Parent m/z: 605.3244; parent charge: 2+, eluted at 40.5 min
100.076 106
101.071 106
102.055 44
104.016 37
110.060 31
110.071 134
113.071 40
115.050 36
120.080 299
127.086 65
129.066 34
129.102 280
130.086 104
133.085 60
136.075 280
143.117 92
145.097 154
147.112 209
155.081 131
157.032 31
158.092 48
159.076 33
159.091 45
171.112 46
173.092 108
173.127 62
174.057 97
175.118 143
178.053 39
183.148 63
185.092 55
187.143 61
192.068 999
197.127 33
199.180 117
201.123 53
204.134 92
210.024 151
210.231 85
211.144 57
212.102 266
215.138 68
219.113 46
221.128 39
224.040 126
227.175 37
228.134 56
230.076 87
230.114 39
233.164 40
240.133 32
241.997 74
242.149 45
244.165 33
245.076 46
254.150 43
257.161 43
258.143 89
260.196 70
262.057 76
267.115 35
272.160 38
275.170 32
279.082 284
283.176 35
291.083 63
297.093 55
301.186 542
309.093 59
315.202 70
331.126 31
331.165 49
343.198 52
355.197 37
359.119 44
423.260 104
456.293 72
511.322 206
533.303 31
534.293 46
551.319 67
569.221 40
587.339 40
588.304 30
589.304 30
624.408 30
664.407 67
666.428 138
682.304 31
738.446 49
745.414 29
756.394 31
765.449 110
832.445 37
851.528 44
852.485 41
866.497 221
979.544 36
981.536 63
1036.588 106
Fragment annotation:
m/z 147.11: y1 +K
m/z 204.13: y2 +G
m/z 301.19: y3 +P
m/z 511.32: y5 +PL
m/z 624.41: y6 +I
m/z 738.45: y7 +N
m/z 851.53: y8 +L
m/z 115.05: b2 +GG
m/z 230.08: b3 +D
m/z 359.12: b4 +E
m/z 129.10: y1-H2O
m/z 130.09: y1-NH3
m/z 283.18: y3-H2O
m/z 569.22: b6-NH3
m/z 682.30: b7-NH3
m/z 331.13: a4
m/z 102.06: imm(E)
Putative peptide: GGDELNIPLPGK, uncertain or GGDELNLPLPGK, uncertain
These differ only by I and L, which have the same mass.
Measured neutral mass: 1208.634 Da

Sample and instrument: Cleavage enzyme: trypsin. Instrument used: Q Exactive HF.